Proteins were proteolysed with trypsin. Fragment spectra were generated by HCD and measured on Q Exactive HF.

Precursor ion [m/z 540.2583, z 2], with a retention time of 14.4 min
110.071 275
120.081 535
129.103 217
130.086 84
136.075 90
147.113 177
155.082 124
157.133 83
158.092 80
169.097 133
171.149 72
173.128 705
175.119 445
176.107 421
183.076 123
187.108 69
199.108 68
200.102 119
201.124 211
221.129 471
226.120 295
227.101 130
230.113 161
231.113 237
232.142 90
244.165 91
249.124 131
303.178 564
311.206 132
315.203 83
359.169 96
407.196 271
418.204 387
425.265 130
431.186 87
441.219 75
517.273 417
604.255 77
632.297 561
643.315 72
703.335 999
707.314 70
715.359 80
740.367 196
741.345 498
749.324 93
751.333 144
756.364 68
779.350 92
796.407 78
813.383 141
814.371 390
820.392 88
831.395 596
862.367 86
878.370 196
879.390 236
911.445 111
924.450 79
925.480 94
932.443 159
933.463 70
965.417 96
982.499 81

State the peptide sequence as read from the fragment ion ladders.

For precursor m/z 540.2583 and charge 2+: neutral mass 1078.502 Da.

y ladder as read from the C-terminus, with water plus a proton (19.018) as the base:
y1 175.119: +156.101 = R
y2 232.142: +57.023 = G
y3 303.178: +71.036 = A
y4 418.204: +115.026 = D
y5 517.273: +99.069 = V
y6 632.297: +115.024 = D
y7 703.335: +71.038 = A
y8 831.395: +128.060 = Q
y9 932.443: +101.048 = T
From the last y ion up to MH+: 147.07 = F

Result: FTQADVDAGR, 1078.504 Da (calculated).

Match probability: 99%
Assigned peaks: F immonium 120.08, y1-17 158.09, y1 175.12, internal-QA 200.10, a2 221.13, internal-TQ 230.11, b2-18 231.11, y2 232.14, b2 249.12, y3 303.18, b3-18 359.17, y8-18^2+ 407.20, y4 418.20, y5 517.27, y6 632.30, y7 703.34, y8-18 813.38, y8-17 814.37, y8 831.40, y9 932.44